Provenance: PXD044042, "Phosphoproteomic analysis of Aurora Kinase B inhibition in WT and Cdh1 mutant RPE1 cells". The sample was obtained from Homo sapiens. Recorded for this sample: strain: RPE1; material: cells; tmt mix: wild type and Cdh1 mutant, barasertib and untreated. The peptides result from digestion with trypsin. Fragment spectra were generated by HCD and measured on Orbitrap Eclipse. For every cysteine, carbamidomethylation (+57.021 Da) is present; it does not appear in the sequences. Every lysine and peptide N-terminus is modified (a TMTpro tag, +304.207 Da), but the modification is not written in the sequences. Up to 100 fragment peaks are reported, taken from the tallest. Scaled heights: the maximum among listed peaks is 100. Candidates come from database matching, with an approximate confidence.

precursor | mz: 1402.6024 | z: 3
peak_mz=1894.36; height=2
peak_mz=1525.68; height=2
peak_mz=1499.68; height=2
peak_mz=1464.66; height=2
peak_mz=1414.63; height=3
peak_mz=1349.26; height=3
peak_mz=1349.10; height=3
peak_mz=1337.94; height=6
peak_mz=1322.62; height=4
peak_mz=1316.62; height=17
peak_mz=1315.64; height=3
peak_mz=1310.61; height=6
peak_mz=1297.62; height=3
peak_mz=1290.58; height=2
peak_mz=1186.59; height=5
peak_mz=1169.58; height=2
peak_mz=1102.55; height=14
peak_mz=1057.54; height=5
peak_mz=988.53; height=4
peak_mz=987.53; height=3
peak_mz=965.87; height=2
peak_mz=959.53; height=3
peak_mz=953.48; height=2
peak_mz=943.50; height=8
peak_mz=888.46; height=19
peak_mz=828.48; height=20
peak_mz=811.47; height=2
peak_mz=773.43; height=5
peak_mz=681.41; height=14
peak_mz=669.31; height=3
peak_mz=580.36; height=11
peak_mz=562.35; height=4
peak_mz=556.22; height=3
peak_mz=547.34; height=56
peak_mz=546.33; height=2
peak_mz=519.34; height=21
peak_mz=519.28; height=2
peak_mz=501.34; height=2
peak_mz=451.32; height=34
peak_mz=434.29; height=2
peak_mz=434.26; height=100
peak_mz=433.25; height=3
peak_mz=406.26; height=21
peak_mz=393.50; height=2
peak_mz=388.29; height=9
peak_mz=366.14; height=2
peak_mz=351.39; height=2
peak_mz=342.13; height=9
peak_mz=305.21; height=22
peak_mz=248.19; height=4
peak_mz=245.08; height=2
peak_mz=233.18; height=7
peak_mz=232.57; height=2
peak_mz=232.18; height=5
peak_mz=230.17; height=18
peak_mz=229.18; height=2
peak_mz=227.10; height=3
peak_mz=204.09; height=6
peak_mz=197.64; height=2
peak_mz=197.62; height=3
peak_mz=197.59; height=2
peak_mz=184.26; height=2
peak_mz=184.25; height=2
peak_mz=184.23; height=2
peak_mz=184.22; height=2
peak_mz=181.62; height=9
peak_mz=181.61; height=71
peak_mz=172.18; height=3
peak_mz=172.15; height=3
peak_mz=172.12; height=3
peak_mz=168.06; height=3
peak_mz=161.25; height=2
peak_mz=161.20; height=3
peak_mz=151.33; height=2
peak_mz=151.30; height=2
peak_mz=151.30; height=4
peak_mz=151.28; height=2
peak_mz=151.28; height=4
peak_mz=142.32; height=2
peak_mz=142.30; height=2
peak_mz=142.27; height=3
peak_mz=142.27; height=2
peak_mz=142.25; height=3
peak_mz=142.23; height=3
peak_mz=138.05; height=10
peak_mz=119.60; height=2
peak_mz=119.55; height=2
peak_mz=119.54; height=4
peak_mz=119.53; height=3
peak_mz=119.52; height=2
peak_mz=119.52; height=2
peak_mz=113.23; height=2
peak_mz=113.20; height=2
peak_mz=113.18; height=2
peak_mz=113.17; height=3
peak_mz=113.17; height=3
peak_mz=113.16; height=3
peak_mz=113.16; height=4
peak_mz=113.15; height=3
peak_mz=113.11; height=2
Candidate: EIPEDVDM[Oxidation]EEEKES[Phospho]EDS[Phospho]DEENDFTEK
Confidence: 99%
Formula: C150[13C]21H266N32[15N]6O77P2S
Theoretical neutral mass: 4204.7790 Da
Explained intensity: 55%
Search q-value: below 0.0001
Source protein: WD repeat-containing protein 75 (WDR75, Q8IWA0)
Observed mass: 4204.785 Da
Stretches of unproven order: P3-E4, M8-D18
Peaks accounted for: 451.32 -> y1; 580.36 -> y2; 681.41 -> y3; 828.48 -> y4; 943.50 -> y5; 1057.54 -> y6; 1186.59 -> y7; 1315.64 -> y8; 434.26 -> b1; 547.34 -> b2; 773.43 -> b4; 888.46 -> b5; 987.53 -> b6; 1102.55 -> b7; 434.29 -> y1-NH3; 562.35 -> y2-H2O; 1297.62 -> y8-H2O; 1499.68 -> y10-H3PO4; 406.26 -> a1; 519.34 -> a2; 959.53 -> a6; 227.10 -> internal PE; 245.08 -> internal ED; 342.13 -> internal PED; 556.22 -> internal PEDVD; 305.21 -> cleaved tag; 988.53 -> b6 M+1